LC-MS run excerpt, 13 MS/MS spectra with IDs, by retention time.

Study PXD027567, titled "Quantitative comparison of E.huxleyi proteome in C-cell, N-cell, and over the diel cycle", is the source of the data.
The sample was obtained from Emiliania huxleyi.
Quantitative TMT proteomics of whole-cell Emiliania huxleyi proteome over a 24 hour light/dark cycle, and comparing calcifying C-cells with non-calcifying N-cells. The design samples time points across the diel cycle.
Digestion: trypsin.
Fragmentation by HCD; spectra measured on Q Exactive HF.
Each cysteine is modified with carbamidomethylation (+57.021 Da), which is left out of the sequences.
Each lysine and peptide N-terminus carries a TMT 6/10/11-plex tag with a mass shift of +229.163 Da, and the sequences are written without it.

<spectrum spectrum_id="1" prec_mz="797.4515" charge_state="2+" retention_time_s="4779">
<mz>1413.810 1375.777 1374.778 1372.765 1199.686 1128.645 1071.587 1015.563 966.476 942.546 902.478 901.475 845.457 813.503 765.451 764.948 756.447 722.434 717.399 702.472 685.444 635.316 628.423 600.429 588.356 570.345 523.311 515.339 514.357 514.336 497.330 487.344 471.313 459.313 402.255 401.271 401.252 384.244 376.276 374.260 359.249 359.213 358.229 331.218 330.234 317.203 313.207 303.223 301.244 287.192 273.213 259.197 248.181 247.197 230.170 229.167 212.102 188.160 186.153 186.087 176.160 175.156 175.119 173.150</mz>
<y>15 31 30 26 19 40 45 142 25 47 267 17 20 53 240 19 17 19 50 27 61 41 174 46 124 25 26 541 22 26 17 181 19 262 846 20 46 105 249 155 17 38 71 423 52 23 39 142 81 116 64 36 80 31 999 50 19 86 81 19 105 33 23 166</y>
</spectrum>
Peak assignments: internal-GQ = 186.087 | whole tag = 230.170 | a1 = 303.223 | b1 = 331.218 | y1-NH3 = 359.249 | a2 = 374.260 | y1 = 376.276 | b2-H2O = 384.244 | b2 = 402.255 | y2-CH4SO = 459.313 | a3 = 487.344 | b3-H2O = 497.330 | b3 = 515.339 | y2 = 523.311 | y3-CH4SO = 588.356 | a4 = 600.429 | b4 = 628.423 | b5 = 685.444 | y4-CH4SO = 717.399 | precursor-CH4SO²⁺ = 765.451 | b6 = 813.503 | y5-CH4SO = 845.457 | y6-CH4SO = 902.478 | b7 = 942.546 | y6 = 966.476 | y7-CH4SO = 1015.563 | b8 = 1071.587 | y8-CH4SO = 1128.645 | y9-CH4SO = 1199.686
Rank 1: TAIIGQEEM[Oxidation]K
Estimated confidence: 99%

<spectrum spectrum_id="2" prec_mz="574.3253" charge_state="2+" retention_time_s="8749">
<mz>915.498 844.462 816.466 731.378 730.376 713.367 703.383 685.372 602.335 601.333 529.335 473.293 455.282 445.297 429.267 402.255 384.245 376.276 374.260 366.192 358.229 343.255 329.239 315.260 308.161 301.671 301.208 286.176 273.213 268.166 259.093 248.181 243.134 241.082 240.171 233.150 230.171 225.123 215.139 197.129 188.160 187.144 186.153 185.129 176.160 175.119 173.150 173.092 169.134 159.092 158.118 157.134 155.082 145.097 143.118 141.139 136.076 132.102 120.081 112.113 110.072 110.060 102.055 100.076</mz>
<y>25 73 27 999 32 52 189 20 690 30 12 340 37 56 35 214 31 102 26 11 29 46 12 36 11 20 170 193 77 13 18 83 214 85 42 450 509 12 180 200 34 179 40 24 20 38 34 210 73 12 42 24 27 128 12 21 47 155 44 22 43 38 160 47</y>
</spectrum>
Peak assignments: imm(E) = 102.055 | y1 = 132.102 | internal-TA-CO = 145.097 | internal-TA-H2O = 155.082 | internal-IA-CO = 157.134 | internal-TA = 173.092 | internal-IA = 185.129 | y2-H2O = 215.139 | internal-EI-H2O = 225.123 | whole tag = 230.171 | y2 = 233.150 | internal-EE-H2O = 241.082 | internal-EI = 243.134 | internal-EE = 259.093 | a1 = 273.213 | y3-H2O = 286.176 | b1 = 301.208 | a2 = 374.260 | b2-H2O = 384.245 | b2 = 402.255 | a3 = 445.297 | b3-H2O = 455.282 | b3 = 473.293 | b4 = 602.335 | a5 = 703.383 | b5-H2O = 713.367 | b5 = 731.378 | a6 = 816.466 | b6 = 844.462 | b7 = 915.498
Rank 1: ATAEEIATL
Estimated confidence: 99%

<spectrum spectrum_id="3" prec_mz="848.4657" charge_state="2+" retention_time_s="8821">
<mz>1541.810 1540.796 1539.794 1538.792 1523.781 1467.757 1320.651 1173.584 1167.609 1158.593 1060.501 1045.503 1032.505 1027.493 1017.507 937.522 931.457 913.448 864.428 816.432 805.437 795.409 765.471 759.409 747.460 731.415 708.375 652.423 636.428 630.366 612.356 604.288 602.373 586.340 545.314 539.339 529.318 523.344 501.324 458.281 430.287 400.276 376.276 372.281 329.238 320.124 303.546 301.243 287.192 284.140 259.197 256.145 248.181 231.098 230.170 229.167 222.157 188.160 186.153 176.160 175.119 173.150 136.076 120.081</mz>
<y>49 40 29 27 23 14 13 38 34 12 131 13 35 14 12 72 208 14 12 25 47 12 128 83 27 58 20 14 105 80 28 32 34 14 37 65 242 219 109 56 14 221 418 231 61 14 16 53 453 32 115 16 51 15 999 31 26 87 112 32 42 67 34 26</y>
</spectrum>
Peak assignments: imm(F) = 120.081 | whole tag = 230.170 | internal-ET = 231.098 | a1 = 259.197 | b1 = 287.192 | a2 = 372.281 | y1 = 376.276 | b2 = 400.276 | a3 = 501.324 | y2 = 523.344 | b3 = 529.318 | a4 = 602.373 | b4-H2O = 612.356 | b4 = 630.366 | y3 = 636.428 | a5 = 731.415 | y4-H2O = 747.460 | b5 = 759.409 | y4 = 765.471 | b6 = 816.432 | b7-H2O = 913.448 | b7 = 931.457 | y6 = 937.522 | a8 = 1032.505 | b8 = 1060.501 | y8 = 1167.609 | b9 = 1173.584 | b10 = 1320.651
Rank 1: GIETEGDEIFK
Estimated confidence: 99%

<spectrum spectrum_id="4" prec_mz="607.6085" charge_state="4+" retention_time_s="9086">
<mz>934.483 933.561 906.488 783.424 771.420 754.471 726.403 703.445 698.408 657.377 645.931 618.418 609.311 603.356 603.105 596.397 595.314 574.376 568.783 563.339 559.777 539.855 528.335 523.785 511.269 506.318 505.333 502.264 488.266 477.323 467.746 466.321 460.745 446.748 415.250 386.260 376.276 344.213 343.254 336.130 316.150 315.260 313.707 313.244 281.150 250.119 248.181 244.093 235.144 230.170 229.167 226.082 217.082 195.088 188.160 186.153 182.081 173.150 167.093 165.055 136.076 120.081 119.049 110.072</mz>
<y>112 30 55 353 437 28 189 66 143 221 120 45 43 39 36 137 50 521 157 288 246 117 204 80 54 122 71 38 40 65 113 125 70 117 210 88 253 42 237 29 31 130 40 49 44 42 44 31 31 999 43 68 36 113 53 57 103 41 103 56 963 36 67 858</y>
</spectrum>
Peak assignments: imm(H) = 110.072 | imm(F) = 120.081 | imm(Y) = 136.076 | internal-GH-CO = 167.093 | internal-GH = 195.088 | internal-TD = 217.082 | whole tag = 230.170 | a1 = 315.260 | internal-TDV = 316.150 | b1 = 343.254 | y1 = 376.276 | b6²⁺ = 460.745 | y4²⁺ = 466.321 | y2 = 477.323 | b7-H2O²⁺ = 502.264 | internal-FK = 505.333 | b2 = 506.318 | b7²⁺ = 511.269 | y5²⁺ = 539.855 | b8-H2O²⁺ = 559.777 | b3 = 563.339 | b8²⁺ = 568.783 | y3 = 574.376 | y6²⁺ = 596.397 | precursor-NH3⁴⁺ = 603.105 | precursor-NH3⁴⁺+i = 603.356 | b9-H2O²⁺ = 609.311 | internal-LFK = 618.418 | y7²⁺ = 645.931 | a4 = 698.408 | y8²⁺ = 703.445 | b4 = 726.403 | b5 = 783.424
Rank 1: LYGYGHTDVLFKPTK picked at isotope +1
Estimated confidence: 99%

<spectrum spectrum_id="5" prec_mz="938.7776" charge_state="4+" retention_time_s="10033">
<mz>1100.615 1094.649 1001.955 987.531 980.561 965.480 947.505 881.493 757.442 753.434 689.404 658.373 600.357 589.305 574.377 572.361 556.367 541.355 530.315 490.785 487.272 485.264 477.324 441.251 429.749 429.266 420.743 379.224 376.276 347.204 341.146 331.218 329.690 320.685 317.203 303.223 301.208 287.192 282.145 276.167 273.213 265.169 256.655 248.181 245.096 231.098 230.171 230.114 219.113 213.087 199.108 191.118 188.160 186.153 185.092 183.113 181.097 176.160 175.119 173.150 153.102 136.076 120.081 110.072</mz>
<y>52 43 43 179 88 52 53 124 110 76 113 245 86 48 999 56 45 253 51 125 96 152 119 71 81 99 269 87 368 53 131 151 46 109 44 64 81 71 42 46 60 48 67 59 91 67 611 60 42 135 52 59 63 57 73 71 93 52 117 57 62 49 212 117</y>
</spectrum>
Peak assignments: imm(H) = 110.072 | imm(Y) = 136.076 | whole tag = 230.171 | a1 = 303.223 | b1 = 331.218 | internal-PDQ = 341.146 | y1 = 376.276 | y2 = 477.324 | b3 = 541.355 | y3-H2O = 556.367 | y3 = 574.377 | y4 = 689.404 | b5 = 753.434 | b6 = 881.493 | internal-PKEEAY = 947.505 | b7 = 980.561
Rank 1: TPLPDQVLVHEPKEEAYVAPTTSVDPTK picked at isotope +3
Estimated confidence: 90%

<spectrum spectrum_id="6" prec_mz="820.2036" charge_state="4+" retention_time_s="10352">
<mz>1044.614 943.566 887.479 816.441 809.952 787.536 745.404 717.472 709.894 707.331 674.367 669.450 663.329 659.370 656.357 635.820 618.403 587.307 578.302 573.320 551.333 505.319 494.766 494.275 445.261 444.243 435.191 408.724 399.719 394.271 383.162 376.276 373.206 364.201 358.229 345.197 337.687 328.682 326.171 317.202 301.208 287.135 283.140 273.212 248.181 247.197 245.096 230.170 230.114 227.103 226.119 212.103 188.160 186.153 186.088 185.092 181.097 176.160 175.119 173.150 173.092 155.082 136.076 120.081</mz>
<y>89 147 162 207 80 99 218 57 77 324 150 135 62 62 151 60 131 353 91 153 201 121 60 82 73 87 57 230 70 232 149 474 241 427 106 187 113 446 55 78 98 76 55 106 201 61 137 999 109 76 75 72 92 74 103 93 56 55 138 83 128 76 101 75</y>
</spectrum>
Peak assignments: y1 = 175.119 | whole tag = 230.170 | a1 = 273.212 | internal-TQG = 287.135 | b1 = 301.208 | b2 = 358.229 | internal-VATT = 373.206 | y5²⁺ = 394.271 | b3 = 445.261 | y8²⁺ = 551.333 | b4 = 573.320 | b5-H2O = 656.357 | y10²⁺ = 659.370 | b5 = 674.367 | y11²⁺ = 709.894 | b6 = 745.404 | y5 = 787.536 | y13²⁺ = 809.952 | b7 = 816.441 | b8 = 887.479
Rank 1: AGSQTAAATQGVATTLSLTTDAQDAAIKR picked at isotope +1
Estimated confidence: 99%

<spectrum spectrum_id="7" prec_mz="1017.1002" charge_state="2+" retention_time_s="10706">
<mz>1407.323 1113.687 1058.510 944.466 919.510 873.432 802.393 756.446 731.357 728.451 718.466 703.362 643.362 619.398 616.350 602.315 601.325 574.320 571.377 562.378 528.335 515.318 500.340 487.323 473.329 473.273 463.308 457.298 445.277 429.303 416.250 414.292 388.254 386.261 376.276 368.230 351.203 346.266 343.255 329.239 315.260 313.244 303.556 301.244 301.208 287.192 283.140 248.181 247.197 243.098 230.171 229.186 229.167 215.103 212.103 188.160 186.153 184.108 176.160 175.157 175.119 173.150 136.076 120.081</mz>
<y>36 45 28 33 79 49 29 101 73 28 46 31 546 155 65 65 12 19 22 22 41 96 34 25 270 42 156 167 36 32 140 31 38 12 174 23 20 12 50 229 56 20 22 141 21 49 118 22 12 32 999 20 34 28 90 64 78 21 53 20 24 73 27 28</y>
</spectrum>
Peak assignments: imm(Y) = 136.076 | whole tag = 230.171 | internal-PNA = 283.140 | a1 = 301.244 | b1 = 329.239 | y1 = 376.276 | a2 = 429.303 | b2 = 457.298 | y2 = 463.308 | a3 = 500.340 | b3 = 528.335 | y3 = 562.378 | y4 = 619.398 | b4 = 643.362 | y5 = 718.466 | a5 = 728.451 | b5 = 756.446 | b6 = 919.510 | y9 = 1113.687
Rank 1: VQADIYPNALVGVSK picked at isotope +1
Estimated confidence: 99%

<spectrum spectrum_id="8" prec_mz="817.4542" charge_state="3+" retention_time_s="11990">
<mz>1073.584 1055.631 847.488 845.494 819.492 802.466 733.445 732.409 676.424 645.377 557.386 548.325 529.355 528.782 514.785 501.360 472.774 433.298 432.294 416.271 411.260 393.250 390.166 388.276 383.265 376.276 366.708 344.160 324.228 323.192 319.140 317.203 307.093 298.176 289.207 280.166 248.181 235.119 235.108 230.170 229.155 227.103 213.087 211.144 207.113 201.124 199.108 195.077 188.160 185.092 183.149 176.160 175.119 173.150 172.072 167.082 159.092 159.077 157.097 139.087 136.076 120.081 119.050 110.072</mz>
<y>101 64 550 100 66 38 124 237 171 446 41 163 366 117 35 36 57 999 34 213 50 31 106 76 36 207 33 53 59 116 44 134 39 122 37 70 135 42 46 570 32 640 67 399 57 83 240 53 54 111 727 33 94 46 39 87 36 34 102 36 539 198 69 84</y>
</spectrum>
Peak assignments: imm(F) = 120.081 | imm(Y) = 136.076 | internal-SP-CO = 157.097 | internal-AS = 159.077 | internal-SP-H2O = 167.082 | internal-GN = 172.072 | internal-PI-CO = 183.149 | internal-SP = 185.092 | internal-PE-CO = 199.108 | internal-IS = 201.124 | internal-YA-CO = 207.113 | internal-PI = 211.144 | internal-PD = 213.087 | internal-PE = 227.103 | whole tag = 230.170 | internal-YA = 235.108 | internal-SPI-H2O = 280.166 | a1 = 289.207 | internal-SPI = 298.176 | b1 = 317.203 | internal-FGN = 319.140 | y4²⁺ = 323.192 | internal-PII = 324.228 | y5²⁺ = 366.708 | y1 = 376.276 | a2 = 388.276 | internal-PEY = 390.166 | internal-SPII = 411.260 | b2 = 416.271 | y2 = 433.298 | a3 = 501.360 | b3 = 529.355 | y3 = 548.325 | y4 = 645.377 | b4 = 676.424 | y5 = 732.409 | b5 = 733.445 | a6 = 819.492 | y6 = 845.494 | b6 = 847.488 | y8 = 1055.631 | b8 = 1073.584
Rank 1: SVLFGNPEYASPIISPDGK picked at isotope +1
Estimated confidence: 99%

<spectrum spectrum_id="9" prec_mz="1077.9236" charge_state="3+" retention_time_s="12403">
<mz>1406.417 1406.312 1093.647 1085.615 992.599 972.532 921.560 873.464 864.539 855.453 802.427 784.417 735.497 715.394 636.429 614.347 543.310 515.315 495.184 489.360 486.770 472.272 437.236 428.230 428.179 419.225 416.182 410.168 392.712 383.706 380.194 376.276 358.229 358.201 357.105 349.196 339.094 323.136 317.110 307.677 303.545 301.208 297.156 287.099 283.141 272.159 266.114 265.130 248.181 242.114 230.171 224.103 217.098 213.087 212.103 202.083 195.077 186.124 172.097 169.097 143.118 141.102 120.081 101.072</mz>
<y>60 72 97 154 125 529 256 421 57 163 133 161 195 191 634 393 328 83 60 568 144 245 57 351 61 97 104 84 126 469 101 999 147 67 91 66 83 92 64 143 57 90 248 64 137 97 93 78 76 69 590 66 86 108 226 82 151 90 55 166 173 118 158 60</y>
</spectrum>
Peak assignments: imm(Q) = 101.072 | imm(F) = 120.081 | internal-PA-CO = 141.102 | internal-PA = 169.097 | internal-SN = 202.083 | internal-NP = 212.103 | whole tag = 230.171 | internal-NPA = 283.141 | internal-NDG = 287.099 | internal-PAQ = 297.156 | internal-SND = 317.110 | b1 = 358.229 | y1 = 376.276 | b2 = 472.272 | y2 = 489.360 | a3 = 515.315 | b3 = 543.310 | b4 = 614.347 | y3 = 636.429 | b5 = 715.394 | y4 = 735.497 | b6-H2O = 784.417 | b6 = 802.427 | b7-H2O = 855.453 | y5 = 864.539 | b7 = 873.464 | y6 = 921.560 | b8 = 972.532 | y7 = 992.599 | b9 = 1085.615 | y8 = 1093.647
Rank 1: QNAATSAVISNDGVGINPAQTAGEVFLK picked at isotope +1
Estimated confidence: 98%

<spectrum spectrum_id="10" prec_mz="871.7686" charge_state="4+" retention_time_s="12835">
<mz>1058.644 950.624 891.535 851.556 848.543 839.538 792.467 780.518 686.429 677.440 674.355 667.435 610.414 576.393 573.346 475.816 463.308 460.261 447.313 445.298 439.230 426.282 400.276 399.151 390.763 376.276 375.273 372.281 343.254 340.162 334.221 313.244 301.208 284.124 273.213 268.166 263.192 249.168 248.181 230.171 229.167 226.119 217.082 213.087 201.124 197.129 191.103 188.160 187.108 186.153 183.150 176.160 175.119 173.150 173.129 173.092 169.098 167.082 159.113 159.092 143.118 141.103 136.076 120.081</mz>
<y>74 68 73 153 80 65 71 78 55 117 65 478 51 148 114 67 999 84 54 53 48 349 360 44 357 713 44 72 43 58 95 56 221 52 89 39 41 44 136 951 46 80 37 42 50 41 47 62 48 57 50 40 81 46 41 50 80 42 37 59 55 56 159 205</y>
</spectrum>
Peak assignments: internal-SV-CO = 159.113 | internal-SV-H2O = 169.098 | internal-LS-CO = 173.129 | internal-SV = 187.108 | internal-VP = 197.129 | internal-LS = 201.124 | internal-DT = 217.082 | internal-PQ = 226.119 | whole tag = 230.171 | internal-PLG = 268.166 | a1 = 273.213 | b1 = 301.208 | internal-PQN = 340.162 | a2 = 372.281 | y1 = 376.276 | b2 = 400.276 | internal-PQNV = 439.230 | y2-H2O = 445.298 | y2 = 463.308 | y3 = 576.393 | b4 = 610.414 | b5 = 667.435 | y4 = 677.440 | b6 = 780.518 | y5 = 792.467 | b13-H2O²⁺ = 839.538 | b13²⁺ = 848.543 | b7 = 851.556 | y6 = 891.535 | b8 = 950.624 | b17-H2O²⁺ = 1058.644
Rank 1: AVPLGLAVLSTSKPQNVNGTSVVDTLSK picked at isotope +1
Estimated confidence: 95%

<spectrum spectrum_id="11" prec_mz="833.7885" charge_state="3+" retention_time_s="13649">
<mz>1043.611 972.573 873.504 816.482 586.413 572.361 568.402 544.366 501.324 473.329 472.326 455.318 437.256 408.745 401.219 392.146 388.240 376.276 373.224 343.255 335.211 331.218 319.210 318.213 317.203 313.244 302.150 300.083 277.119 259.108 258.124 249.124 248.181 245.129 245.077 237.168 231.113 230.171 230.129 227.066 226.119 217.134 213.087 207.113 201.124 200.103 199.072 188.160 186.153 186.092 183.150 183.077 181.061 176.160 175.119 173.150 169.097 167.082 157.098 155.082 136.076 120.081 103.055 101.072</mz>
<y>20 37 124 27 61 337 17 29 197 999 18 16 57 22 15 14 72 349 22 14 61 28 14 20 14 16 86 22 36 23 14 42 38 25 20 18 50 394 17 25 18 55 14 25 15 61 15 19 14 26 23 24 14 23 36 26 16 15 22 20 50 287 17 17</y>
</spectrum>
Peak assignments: imm(Q) = 101.072 | imm(F) = 120.081 | internal-GV = 157.098 | internal-AP = 169.097 | internal-AQ = 200.103 | internal-PF-CO = 217.134 | internal-ED-H2O = 227.066 | whole tag = 230.171 | y2²⁺ = 237.168 | internal-ED = 245.077 | internal-PF = 245.129 | internal-FE-CO = 249.124 | internal-FE-H2O = 259.108 | internal-FE = 277.119 | internal-PFG = 302.150 | b1 = 331.218 | y1 = 376.276 | b2 = 388.240 | internal-FED = 392.146 | internal-PFGV = 401.219 | y2-H2O = 455.318 | y2 = 473.329 | b3 = 501.324 | a4 = 544.366 | y3-H2O = 568.402 | b4 = 572.361 | y3 = 586.413 | b6 = 816.482 | b7 = 873.504 | b8 = 972.573 | b9 = 1043.611
Rank 1: TGLAPFGVAQFEDDSFLPK picked at isotope +2
Estimated confidence: 99%

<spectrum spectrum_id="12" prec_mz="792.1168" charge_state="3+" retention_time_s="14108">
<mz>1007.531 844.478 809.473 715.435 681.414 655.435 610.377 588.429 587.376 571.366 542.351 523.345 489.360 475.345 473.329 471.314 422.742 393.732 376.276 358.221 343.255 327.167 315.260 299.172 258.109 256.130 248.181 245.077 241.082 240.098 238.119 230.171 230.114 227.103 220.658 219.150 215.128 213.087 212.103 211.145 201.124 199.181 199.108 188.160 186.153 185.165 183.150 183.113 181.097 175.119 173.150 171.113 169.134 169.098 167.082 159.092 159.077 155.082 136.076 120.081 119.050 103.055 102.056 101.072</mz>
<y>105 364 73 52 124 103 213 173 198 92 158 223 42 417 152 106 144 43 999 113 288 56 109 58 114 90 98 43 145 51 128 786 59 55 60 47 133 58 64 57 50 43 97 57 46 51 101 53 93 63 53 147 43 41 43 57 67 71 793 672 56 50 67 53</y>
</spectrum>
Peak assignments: imm(Q) = 101.072 | imm(E) = 102.056 | imm(F) = 120.081 | imm(Y) = 136.076 | internal-TG = 159.077 | internal-PT-CO = 171.113 | internal-PT-H2O = 181.097 | internal-IP-CO = 183.150 | internal-PT = 199.108 | internal-IP = 211.145 | internal-TGA-H2O = 212.103 | internal-TGA = 230.114 | whole tag = 230.171 | internal-PTG-H2O = 238.119 | internal-QE-H2O = 240.098 | internal-PTG = 256.130 | internal-QE = 258.109 | a1 = 315.260 | internal-PTGA = 327.167 | b1 = 343.255 | y1 = 376.276 | y2 = 523.345 | b3 = 587.376 | y3 = 610.377 | y4 = 681.414 | b4 = 715.435 | y6 = 809.473 | b5 = 844.478 | b6 = 1007.531
Rank 1: LPFQEYFVIPTGAASFK picked at isotope +1
Estimated confidence: 99%

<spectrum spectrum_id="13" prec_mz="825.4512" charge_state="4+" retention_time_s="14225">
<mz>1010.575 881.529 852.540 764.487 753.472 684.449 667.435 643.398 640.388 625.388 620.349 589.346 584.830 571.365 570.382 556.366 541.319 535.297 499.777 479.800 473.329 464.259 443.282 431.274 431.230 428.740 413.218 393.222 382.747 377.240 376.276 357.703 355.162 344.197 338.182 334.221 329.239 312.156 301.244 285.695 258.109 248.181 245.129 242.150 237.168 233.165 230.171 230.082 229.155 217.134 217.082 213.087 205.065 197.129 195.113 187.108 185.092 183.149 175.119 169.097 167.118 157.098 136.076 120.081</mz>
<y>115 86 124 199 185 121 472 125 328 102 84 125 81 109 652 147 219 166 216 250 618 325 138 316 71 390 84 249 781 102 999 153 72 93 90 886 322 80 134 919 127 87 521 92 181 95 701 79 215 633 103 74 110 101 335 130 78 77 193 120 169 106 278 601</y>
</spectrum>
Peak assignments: imm(F) = 120.081 | imm(Y) = 136.076 | internal-GV = 157.098 | internal-PP-CO = 167.118 | internal-VS-H2O = 169.097 | internal-SP = 185.092 | internal-VS = 187.108 | internal-PP = 195.113 | internal-M[Oxidation]G = 205.065 | internal-PD = 213.087 | internal-PF-CO = 217.134 | whole tag = 230.171 | y2²⁺ = 237.168 | internal-LQ = 242.150 | internal-PF = 245.129 | internal-QE = 258.109 | y3²⁺ = 285.695 | a1 = 301.244 | internal-PDV = 312.156 | b1 = 329.239 | y4²⁺ = 334.221 | internal-PFV = 344.197 | y1 = 376.276 | y5²⁺ = 382.747 | internal-PFVS = 431.230 | y6²⁺ = 431.274 | y2 = 473.329 | y7²⁺ = 479.800 | b3 = 541.319 | y3 = 570.382 | b4 = 640.388 | y4 = 667.435 | b5 = 753.472 | y5 = 764.487 | b6 = 881.529 | b7 = 1010.575
Rank 1: VPDVLQEYM[Oxidation]GGVDFIPFVSPPPPPPK picked at isotope +2
Estimated confidence: 95%